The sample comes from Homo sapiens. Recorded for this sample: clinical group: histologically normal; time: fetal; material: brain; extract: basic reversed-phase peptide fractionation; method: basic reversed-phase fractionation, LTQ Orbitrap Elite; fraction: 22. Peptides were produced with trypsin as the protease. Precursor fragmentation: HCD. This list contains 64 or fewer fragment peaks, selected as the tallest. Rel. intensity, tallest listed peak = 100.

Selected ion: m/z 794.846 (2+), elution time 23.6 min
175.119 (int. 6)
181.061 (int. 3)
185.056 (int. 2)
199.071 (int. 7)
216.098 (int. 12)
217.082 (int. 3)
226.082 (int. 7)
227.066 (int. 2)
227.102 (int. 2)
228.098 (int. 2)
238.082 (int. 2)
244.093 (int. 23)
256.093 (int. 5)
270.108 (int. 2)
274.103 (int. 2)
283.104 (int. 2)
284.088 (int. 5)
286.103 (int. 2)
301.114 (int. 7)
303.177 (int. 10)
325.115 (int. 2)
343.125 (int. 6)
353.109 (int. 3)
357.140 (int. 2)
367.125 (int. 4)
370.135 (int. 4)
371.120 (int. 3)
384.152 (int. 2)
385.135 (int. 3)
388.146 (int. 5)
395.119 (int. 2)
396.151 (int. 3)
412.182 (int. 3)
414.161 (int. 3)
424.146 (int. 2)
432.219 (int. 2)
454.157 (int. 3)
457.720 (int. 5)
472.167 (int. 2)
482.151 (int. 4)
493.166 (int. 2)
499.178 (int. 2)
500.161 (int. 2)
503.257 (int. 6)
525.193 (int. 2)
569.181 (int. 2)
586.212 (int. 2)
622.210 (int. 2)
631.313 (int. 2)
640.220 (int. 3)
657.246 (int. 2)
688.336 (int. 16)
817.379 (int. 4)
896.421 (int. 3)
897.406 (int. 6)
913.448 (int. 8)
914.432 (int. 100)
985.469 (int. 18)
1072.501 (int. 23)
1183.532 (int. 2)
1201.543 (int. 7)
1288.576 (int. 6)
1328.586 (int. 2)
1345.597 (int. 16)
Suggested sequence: NEGSESAPEGQAQ(deam)QR
Estimated probability: 0.95
Modified residues: deamidation on Q13
Chemical formula: C61H97N21O29
Bonds covered: 13 of 14
Observed mass: 1587.677 Da
Stretches of unproven order: N1-E2
Fragment annotation: 175.12 -> y1, 303.18 -> y2, 432.22 -> y3, 503.26 -> y4, 631.31 -> y5, 688.34 -> y6, 817.38 -> y7, 914.43 -> y8, 457.72 -> y8^2, 985.47 -> y9, 1072.50 -> y10, 1201.54 -> y11, 1288.58 -> y12, 1345.60 -> y13, 244.09 -> b2, 301.11 -> b3, 388.15 -> b4, 896.42 -> y8-H2O, 897.41 -> y8-NH3, 1183.53 -> y11-H2O, 226.08 -> b2-H2O, 227.07 -> b2-NH3, 283.10 -> b3-H2O, 284.09 -> b3-NH3, 370.14 -> b4-H2O, 371.12 -> b4-NH3, 499.18 -> b5-H2O, 500.16 -> b5-NH3, 586.21 -> b6-H2O, 657.25 -> b7-H2O, 216.10 -> a2, 199.07 -> int(SE-H2O), 217.08 -> int(SE), 227.10 -> int(PE), 256.09 -> int(EGS-H2O), 274.10 -> int(EGS), 412.18 -> int(PEGQ)